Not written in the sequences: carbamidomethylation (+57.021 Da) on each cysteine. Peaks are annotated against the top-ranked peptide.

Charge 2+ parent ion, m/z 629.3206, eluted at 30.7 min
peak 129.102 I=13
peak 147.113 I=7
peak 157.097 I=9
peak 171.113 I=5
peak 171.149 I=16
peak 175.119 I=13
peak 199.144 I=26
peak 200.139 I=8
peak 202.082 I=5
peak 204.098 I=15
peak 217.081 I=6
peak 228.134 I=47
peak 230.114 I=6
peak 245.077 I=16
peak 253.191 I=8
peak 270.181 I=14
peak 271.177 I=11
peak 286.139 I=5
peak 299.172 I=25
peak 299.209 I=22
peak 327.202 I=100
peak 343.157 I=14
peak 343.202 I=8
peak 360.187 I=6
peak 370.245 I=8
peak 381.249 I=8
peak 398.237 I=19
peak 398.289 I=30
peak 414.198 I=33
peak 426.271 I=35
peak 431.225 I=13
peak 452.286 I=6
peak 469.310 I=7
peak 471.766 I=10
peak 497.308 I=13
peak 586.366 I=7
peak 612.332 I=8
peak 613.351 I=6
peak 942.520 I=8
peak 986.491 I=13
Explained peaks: 129.102 (y1-H2O), 147.113 (y1), 217.081 (a2), 245.077 (b2), 471.766 (y9^2), 942.520 (y9)
ID: DEAPVADGVEKK, probability 0.90
Theoretical neutral mass: 1256.6248 Da; Share of listed intensity explained: 9%; Bond coverage: 3 of 11; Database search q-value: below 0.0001; Species: Homo sapiens; Observed mass: 1256.627 Da

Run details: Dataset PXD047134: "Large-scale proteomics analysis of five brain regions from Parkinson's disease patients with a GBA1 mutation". Taxonomy: Homo sapiens. Sample details: material: brain tissue; clinical group: idiopathic Parkinson's disease. Enzyme used for proteolysis: trypsin. The spectra come from Q Exactive HF, and fragmentation was by HCD.